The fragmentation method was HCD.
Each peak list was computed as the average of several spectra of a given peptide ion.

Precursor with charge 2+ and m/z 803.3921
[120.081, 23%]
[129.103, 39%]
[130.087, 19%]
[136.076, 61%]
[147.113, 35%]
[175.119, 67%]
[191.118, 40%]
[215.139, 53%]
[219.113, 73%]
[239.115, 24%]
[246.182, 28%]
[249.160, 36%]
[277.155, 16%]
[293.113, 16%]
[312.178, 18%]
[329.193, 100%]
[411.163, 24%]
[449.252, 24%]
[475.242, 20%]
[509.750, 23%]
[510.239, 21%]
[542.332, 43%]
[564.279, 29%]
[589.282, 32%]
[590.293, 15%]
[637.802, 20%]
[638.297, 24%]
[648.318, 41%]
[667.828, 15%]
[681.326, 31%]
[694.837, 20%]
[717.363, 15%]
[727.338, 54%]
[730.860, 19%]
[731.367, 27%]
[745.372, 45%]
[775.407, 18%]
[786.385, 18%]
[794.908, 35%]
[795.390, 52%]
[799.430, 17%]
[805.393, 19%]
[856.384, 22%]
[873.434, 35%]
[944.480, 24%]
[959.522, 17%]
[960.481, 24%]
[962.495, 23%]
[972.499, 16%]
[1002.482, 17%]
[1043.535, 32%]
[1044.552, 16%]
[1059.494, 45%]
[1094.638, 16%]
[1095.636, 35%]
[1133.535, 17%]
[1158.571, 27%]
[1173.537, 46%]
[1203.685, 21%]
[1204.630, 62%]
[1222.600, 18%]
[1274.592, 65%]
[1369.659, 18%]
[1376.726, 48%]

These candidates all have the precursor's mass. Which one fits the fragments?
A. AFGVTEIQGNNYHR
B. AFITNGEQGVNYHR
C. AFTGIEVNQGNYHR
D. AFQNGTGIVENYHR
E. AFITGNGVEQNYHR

AFITNGEQGVNYHR, option B.

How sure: very strong
Fragment annotation: {"b(2)": 219.113, "y(1)": 175.119, "y(11)": 1274.592, "immonium Y": 136.076, "y(10)": 1173.537, "y(6)": 745.372, "y(9)": 1059.494, "a(2)": 191.118, "y(7)": 873.434, "y(4)": 589.282, "y(11)^2 iso1": 638.297, "immonium F": 120.081, "y(3)": 475.242, "y(11)^2": 637.802, "y(12)-H2O": 1369.659, "y(2)": 312.178, "y(8)": 1002.482, "y(4) iso1": 590.293}